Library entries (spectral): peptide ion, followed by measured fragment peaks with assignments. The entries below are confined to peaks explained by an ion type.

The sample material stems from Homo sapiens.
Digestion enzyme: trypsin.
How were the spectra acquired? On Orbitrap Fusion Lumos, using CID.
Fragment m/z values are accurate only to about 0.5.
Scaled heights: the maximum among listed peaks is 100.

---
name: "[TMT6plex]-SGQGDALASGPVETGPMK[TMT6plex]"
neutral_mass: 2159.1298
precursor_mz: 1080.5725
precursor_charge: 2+
moz: [674.38,1486.86,762.47,929.56,1302.69,1231.69,858.48,1144.64,661.38,1016.55,891.53,1071.70,922.44,1398.70,1269.60,376.28,745.34,1415.76,604.41,1499.71,1087.66,1556.77,1056.58,1055.52,675.36,930.47,1784.95,830.53,1017.68,1658.90,1487.91]
rel: [100,77,66,60,53,49,48,46,38,38,32,32,30,29,27,24,20,20,19,16,16,14,14,13,13,12,12,11,10,10,10]
assignment: ["b5","y13","y5","b8","y11","y10","b7","y9","y4","b9","y6","precursor-H2O^2","y17^2","b13","b12","y1","b6","y12","y3","b14","y8","b15","b10-NH3","b10-H2O","b5 M+1","b8 M+1","b17","a7","b9 M+1","y15","y13 M+1"]
Confidence: 99%

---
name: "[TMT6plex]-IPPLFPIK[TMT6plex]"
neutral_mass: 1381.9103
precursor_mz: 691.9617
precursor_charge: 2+
moz: [1040.66,520.86,343.24,586.44,315.28,797.54,733.45,1041.65,943.62,376.32,846.57,650.43,1007.61]
rel: [100,75,30,17,9,8,7,6,5,4,4,3,3]
assignment: ["y7","y7^2","b1","y3","a1","b5","y4","y7 M+1","y6","y1","y5","b4","b7"]
Confidence: 99%

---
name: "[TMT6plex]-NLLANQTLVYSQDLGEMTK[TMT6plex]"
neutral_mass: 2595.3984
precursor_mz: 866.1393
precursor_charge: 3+
moz: [1111.38,1196.64,794.40,995.30,1197.67,376.31,477.38,608.40,1097.60,845.83,598.98,1060.76,902.21,1359.76,1360.76,1098.52,737.40,680.59,930.66,478.28,641.38,907.41,1022.58,795.44,701.13,1023.53,776.39,570.38,986.19,609.28,724.00,1237.63,966.49,750.60,755.45,883.59,908.49,377.28]
rel: [100,80,75,72,58,57,56,51,50,48,46,45,42,36,34,32,29,28,27,25,25,24,24,23,20,18,17,16,16,15,14,14,12,12,11,11,10,9]
assignment: ["b18^2","b9","y5","b16^2","b9 M+1","y1","y2","y3","b8","b13^2","b9^2","b17^2","b14^2","b10","b10 M+1","b8 M+1","y4","b10^2","b15^2","y2 M+1","b4","y6","y7","y5 M+1","y10^2","y7 M+1","y5-H2O","b3","b16-H2O^2","y3 M+1","b11^2","y9","b7-H2O","y11^2","b5","b6","y6 M+1","y1 M+1"]
Confidence: 99%